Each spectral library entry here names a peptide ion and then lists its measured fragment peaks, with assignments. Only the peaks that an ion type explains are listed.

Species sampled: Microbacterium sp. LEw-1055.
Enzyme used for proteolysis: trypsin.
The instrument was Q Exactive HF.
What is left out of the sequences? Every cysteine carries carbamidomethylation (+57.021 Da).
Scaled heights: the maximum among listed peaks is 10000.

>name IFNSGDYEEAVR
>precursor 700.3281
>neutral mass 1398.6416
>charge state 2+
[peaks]
- 120.081:10000 (F immonium)
- 175.119:2303 (y1)
- 202.082:326 (int. NS)
- 233.164:5195 (a2)
- 261.160:1847 (b2)
- 262.118:941 (int. FN)
- 274.189:371 (y2)
- 345.223:1047 (y3)
- 474.266:1228 (y4)
- 603.305:578 (y5)
- 766.375:2676 (y6)
- 881.402:334 (y7)
- 938.422:1897 (y8)
- 1025.454:2500 (y9)
- 1122.466:1138 (y10-NH3)
- 1139.500:2749 (y10)
- 1286.568:406 (y11)
Estimated confidence: 99%

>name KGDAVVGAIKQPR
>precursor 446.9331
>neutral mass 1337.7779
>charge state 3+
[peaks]
- 101.071:5167 (Q immonium)
- 112.087:1184 (R-NH3 immonium)
- 158.092:1205 (y1-NH3)
- 175.119:7075 (y1)
- 244.092:6119 (int. GDA)
- 255.144:1297 (y2-NH3)
- 272.173:6209 (y2)
- 286.137:1125 (int. DAV)
- 343.160:3107 (int. GDAV)
- 372.186:1019 (b4)
- 400.229:4943 (y3)
- 443.262:1472 (a5)
- 454.225:1251 (b5-NH3)
- 471.256:3556 (b5)
- 528.326:9030 (y4)
- 627.346:1068 (b7)
- 641.406:4864 (y5)
- 712.440:1110 (y6)
- 769.468:10000 (y7)
- 868.536:4539 (y8)
Estimated confidence: 99%